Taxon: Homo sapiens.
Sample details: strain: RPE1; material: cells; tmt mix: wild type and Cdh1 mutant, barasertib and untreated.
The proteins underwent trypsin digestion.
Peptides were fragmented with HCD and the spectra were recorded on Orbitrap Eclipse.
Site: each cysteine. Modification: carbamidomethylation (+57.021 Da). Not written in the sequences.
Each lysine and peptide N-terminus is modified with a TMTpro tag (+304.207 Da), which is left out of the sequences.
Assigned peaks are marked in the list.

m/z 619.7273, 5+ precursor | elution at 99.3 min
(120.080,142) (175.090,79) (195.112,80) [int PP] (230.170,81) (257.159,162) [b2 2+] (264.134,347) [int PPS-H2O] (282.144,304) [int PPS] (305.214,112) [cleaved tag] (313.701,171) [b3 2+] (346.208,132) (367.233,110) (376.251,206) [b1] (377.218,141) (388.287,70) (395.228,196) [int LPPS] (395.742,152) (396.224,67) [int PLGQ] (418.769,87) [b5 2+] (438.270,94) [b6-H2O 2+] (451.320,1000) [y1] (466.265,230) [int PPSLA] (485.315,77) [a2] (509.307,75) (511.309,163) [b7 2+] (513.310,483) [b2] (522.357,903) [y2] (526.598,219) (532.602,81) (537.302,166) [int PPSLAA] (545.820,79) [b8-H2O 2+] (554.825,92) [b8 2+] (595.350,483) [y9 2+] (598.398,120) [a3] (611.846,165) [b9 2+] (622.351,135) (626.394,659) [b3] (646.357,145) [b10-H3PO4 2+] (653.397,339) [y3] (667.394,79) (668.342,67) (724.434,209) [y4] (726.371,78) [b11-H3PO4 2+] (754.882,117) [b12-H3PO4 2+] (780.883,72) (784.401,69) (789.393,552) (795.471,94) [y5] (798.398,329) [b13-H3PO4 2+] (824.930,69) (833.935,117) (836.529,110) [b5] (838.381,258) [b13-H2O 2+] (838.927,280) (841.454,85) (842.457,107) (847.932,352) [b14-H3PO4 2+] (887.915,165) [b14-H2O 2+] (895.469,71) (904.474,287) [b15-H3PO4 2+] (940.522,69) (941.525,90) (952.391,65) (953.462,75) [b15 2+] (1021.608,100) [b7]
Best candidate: AHLPLGQSNS[Phospho]CGSVLPPSLAAMAK
Estimated probability: 0.85
Next best: AHLPLGQS[Phospho]NSCGSVLPPSLAAMAK (prob. 0.15)
Positional isomers that this scan does not fully resolve.
Mods: phosphorylation on S10; Formula: C119[13C]14H223N32[15N]4O41PS2; Error: -0.0 ppm; Explained intensity: 74%; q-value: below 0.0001; Protein's organism: Homo sapiens; Order not fixed by the main ion series: P4-L5, G6-Q7, S10-L15, P16-L19